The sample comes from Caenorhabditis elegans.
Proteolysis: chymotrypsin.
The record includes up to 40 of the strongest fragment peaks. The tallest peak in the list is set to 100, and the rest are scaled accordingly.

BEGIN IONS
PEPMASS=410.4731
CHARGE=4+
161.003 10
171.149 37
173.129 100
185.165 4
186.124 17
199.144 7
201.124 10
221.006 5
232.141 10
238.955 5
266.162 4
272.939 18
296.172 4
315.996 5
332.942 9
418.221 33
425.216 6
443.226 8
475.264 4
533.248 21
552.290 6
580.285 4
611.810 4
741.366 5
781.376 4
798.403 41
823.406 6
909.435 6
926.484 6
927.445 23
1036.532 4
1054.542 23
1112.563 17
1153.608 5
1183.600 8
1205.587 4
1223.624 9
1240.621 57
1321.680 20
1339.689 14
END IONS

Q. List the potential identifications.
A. SIVVGAGKEHKDGRW
Probability correct: 99%

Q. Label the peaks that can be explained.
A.
171.149 → internal-VV-CO
173.129 → a(2)
186.124 → internal-GK
199.144 → internal-VV
201.124 → b(2)
266.162 → internal-HK
418.221 → y(3)
533.248 → y(4)
611.810 → y(11)-H2O^2
781.376 → y(6)-NH3
798.403 → y(6)
909.435 → y(7)-H2O
927.445 → y(7)
1112.563 → y(9)
1183.600 → y(10)
1240.621 → y(11)
1321.680 → y(12)-H2O
1339.689 → y(12)

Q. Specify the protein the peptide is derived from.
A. WD_REPEATS_REGION domain-containing protein (CELE_T02H6.1, A9D0C6), residues 430 to 444.

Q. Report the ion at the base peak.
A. The peak at m/z 173.129 is assigned to a(2), which represents the first 2 residues (SI), charge 1+, minus CO.